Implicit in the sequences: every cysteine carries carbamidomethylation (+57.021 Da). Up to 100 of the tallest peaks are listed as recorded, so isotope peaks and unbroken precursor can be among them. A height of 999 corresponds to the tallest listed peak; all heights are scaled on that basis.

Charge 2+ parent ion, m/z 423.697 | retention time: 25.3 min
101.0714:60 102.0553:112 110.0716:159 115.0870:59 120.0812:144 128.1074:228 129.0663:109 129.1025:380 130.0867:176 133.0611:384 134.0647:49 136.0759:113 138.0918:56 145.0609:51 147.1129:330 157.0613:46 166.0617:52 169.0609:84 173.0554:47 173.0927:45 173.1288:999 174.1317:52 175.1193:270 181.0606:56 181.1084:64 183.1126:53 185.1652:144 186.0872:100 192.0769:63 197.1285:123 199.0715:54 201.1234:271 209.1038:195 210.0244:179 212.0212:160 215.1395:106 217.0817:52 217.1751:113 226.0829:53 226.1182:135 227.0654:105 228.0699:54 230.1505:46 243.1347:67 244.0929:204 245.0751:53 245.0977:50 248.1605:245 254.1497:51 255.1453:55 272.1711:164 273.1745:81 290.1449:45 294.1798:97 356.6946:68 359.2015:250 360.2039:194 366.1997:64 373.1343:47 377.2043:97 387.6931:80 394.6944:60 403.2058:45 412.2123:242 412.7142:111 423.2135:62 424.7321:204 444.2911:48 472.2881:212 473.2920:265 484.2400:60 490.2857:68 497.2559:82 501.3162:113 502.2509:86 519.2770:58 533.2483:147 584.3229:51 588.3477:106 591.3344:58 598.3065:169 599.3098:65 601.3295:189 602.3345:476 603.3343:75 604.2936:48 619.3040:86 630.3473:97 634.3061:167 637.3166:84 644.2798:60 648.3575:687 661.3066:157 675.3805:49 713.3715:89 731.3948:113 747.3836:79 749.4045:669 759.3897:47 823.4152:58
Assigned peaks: 175.1193 [y1]; 290.1449 [y2]; 533.2483 [y4]; 661.3066 [y5]; 186.0872 [b2]; 644.2798 [y5-NH3]; 169.0609 [b2-NH3]; 101.0714 [Imm-Q]
First choice: GQQGWDR, probability 90%
PTMs: none
Elemental formula: C35H51N13O12
Theoretical neutral mass: 845.3780 Da
Matched intensity: 7%
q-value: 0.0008
Order taken from the database: G1-Q2, G4-W5
Likely co-fragmented peptide: DQELSPR (2+, m/z 422.71): 244.0929 [b2]; 272.1711 [y2]; 359.2015 [y3]; 373.1343 [b3]; 472.2881 [y4]; 601.3295 [y5]

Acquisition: The sample was obtained from Homo sapiens. Experimental condition: material: brain tissue; clinical group: idiopathic Parkinson's disease. Proteins were subjected to digestion with trypsin. Acquired on Q Exactive HF with HCD.